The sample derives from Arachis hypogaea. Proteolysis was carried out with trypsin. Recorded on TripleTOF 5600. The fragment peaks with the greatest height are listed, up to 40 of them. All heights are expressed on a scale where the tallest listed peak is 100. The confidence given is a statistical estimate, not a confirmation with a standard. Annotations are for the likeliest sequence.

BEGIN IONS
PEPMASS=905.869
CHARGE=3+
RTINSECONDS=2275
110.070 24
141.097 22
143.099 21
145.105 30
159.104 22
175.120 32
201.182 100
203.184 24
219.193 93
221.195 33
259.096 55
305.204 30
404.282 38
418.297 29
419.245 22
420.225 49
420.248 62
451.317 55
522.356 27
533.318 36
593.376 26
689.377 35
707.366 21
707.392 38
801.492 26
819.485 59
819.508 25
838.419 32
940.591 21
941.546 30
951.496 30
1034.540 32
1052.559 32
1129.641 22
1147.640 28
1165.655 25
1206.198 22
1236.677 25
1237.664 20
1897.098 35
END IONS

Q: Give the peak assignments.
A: 451.317 y1; 522.356 y2; 819.485 y5; 533.318 b2; 707.392 b4; 838.419 b5; 951.496 b6; 1052.559 b7; 1165.655 b8; 1236.677 b9; 1897.098 b12; 801.492 y5-H2O; 689.377 b4-H2O; 1034.540 b7-H2O; 1147.640 b8-H2O

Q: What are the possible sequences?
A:
  [+304.2054]-DLSSMLTLAVEK[+304.2054]PEAAK[+304.2054] (prob. 0.95)